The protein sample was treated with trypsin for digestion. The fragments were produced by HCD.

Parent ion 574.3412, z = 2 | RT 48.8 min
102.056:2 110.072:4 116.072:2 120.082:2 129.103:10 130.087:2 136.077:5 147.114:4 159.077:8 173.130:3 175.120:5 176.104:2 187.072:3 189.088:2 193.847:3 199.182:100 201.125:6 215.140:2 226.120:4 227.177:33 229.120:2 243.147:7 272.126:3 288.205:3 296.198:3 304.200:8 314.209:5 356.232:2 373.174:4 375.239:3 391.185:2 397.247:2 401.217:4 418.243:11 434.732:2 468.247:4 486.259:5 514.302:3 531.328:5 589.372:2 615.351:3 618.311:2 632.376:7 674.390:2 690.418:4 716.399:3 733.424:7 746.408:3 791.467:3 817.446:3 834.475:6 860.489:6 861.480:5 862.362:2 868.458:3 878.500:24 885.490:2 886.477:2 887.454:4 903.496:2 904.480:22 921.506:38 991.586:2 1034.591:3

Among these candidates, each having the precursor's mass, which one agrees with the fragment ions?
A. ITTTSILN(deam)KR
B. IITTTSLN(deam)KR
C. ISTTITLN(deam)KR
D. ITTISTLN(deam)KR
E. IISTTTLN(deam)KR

Pick E, IISTTTLN(deam)KR.

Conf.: strong
Also possible: IISTTTLNKR(cit) (very weak)
Assigned peaks, assuming the first: int IS-CO 173.13; y1 175.12; int ST 189.09; a2 199.18; int IS 201.13; int TL 215.14; b2 227.18; int LN(deam) 229.12; b3-H2O 296.20; b3 314.21; int STTT 391.19; b4-H2O 397.25; y3-NH3 401.22; y3 418.24; y4-NH3 514.30; y4 531.33; y5-NH3 615.35; y5 632.38; y6-NH3 716.40; y6 733.42; y7-NH3 817.45; y7 834.48; y8-H2O 903.50; y8-NH3 904.48; y8 921.51; y9 1034.59